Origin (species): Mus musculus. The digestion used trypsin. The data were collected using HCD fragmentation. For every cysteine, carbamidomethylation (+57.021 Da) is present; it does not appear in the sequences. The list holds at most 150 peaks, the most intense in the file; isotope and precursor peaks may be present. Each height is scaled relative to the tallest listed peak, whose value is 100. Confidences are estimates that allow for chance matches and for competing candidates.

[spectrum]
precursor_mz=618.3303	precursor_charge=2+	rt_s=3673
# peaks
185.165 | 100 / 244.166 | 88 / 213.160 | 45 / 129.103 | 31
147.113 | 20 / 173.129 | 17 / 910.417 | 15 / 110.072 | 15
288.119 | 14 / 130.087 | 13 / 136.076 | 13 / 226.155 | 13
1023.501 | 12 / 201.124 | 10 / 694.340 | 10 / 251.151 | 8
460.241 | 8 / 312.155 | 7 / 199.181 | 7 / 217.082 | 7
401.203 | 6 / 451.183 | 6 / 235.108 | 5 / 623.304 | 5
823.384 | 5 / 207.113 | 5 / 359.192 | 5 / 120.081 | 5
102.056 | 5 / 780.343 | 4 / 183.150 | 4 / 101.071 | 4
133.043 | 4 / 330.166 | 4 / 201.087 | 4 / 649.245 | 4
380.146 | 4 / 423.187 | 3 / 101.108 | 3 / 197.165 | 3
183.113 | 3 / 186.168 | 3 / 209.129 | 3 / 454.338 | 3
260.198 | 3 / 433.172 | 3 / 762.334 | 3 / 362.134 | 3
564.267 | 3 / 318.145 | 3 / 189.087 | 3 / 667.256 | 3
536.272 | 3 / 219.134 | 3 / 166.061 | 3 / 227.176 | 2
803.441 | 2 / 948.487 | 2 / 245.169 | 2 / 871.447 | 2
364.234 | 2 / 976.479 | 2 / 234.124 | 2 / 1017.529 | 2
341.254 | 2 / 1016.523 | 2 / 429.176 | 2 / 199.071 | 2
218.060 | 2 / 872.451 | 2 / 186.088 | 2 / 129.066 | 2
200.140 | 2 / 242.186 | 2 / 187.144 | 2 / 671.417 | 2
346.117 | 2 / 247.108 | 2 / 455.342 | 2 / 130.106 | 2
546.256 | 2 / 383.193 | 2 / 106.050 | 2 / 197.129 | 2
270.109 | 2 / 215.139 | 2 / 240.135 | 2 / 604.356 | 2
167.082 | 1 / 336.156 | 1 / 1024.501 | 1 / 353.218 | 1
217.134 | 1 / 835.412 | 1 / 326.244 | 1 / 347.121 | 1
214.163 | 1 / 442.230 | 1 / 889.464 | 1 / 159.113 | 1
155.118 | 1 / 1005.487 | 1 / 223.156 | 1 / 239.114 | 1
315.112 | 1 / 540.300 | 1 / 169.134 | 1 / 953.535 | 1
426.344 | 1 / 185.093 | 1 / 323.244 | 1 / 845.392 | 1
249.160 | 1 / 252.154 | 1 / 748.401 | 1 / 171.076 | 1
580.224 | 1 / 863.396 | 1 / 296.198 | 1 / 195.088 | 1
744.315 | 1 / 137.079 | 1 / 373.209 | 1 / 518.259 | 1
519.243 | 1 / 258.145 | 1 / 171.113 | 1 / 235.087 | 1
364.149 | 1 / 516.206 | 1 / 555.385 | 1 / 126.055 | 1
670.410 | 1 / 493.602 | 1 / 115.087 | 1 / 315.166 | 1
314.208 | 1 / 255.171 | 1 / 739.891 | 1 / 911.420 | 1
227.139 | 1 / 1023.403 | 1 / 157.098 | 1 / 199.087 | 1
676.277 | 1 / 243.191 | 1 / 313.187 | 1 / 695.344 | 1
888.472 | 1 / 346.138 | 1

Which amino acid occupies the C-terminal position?
K, that is, lysine.

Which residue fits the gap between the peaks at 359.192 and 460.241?
Observed 101.049, residue mass 101.048, matched to threonine (T).

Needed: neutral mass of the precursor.
Using (m/z − 1.00728) × 2, the mass is 1234.646 Da.

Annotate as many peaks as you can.
y1 +K at 147.113 | y2 +P at 244.166 | y3 +D at 359.192 | y4 +T at 460.241 | y5 +Y at 623.304 | y5++ at 312.155 | y6 +A at 694.340 | y7 +E at 823.384 | y8 +S at 910.417 | y9 +L at 1023.501 | b2 +VI at 213.160 | b3 +L at 326.244 | y1-H2O at 129.103 | y1-NH3 at 130.087 | y2-H2O at 226.155 | y2-NH3 at 227.139 | y4-H2O at 442.230 | y9-H2O at 1005.487 | a2 at 185.165 | int(LS-CO) at 173.129 | int(LS-H2O) at 183.113 | int(SE-CO) at 189.087 | int(SE-H2O) at 199.071 | int(IL-CO) at 199.181 | int(EA) at 201.087 | int(LS) at 201.124 | int(AY-CO) at 207.113 | int(SE) at 217.082 | int(IL) at 227.176 | int(AY) at 235.108 | int(SEA-H2O) at 270.109 | int(SEA) at 288.119 | int(ILS-H2O) at 296.198 | int(ILS) at 314.208 | int(AYT-H2O) at 318.145 | int(LSE) at 330.166 | int(AYT) at 336.156 | int(EAY-H2O) at 346.138 | int(YTD-H2O) at 362.134 | int(EAY) at 364.149 | int(YTD) at 380.146 | int(LSEA) at 401.203 | int(SEAY) at 451.183 | Imm-K at 101.108 | Imm-E at 102.056 | Imm-Y at 136.076 | y1-H2O iso1 at 130.106 | Imm-Y iso1 at 137.079 | a2 iso1 at 186.168 | b2 iso1 at 214.163 | y2 iso1 at 245.169 | y6 iso1 at 695.344 | y8 iso1 at 911.420 | y9 iso1 at 1024.501

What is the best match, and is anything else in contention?
VILSEAYTDPK
ID confidence: almost certain, 99%
Further peaks fit a co-eluting peptide: KIVITDCGQLS [z=2] - y1 at 106.050 | y2 at 219.134 | b2 at 242.186 | b3 at 341.254 | b4 at 454.338 | b5 at 555.385 | b6 at 670.410